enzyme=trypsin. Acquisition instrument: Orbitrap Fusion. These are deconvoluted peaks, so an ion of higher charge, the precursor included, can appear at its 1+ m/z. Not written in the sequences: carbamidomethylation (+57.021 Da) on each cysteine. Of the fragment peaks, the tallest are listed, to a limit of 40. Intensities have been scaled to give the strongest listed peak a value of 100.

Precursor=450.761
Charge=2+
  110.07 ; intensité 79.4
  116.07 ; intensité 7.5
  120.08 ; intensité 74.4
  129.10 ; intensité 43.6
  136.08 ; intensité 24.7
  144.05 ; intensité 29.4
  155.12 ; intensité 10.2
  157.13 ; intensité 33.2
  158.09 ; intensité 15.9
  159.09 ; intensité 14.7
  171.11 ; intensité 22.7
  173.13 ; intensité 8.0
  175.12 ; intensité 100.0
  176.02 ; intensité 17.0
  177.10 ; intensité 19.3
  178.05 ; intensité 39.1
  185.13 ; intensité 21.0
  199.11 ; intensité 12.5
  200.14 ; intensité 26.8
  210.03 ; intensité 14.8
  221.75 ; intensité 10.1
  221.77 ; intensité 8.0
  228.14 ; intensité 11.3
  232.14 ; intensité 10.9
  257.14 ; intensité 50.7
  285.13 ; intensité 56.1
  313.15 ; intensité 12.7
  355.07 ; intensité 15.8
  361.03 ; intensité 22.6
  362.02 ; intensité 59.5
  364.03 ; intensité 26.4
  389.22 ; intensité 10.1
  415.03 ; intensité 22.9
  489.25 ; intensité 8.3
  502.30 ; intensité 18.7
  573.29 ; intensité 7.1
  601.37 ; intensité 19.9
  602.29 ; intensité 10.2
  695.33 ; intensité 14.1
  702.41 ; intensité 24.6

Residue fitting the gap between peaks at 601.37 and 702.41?
A difference of 101.04 is observed; it matches threonine (T), residue mass 101.05.

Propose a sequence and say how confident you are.
TPTVIVDR (0.98)

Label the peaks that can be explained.
175.12 [y1+], 702.41 [y6+], 171.11 [a2+], 601.37 [y5+], 502.30 [y4+], 158.09 [y1-NH3+], 199.11 [b2+], 389.22 [y3+]

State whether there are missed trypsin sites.
No missed cleavages.

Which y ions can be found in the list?
y1, y3, y4, y5 and y6.

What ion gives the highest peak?
For m/z 175.12, the assignment is y1+: the last residue (R), charge 1+.

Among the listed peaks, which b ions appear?
b2.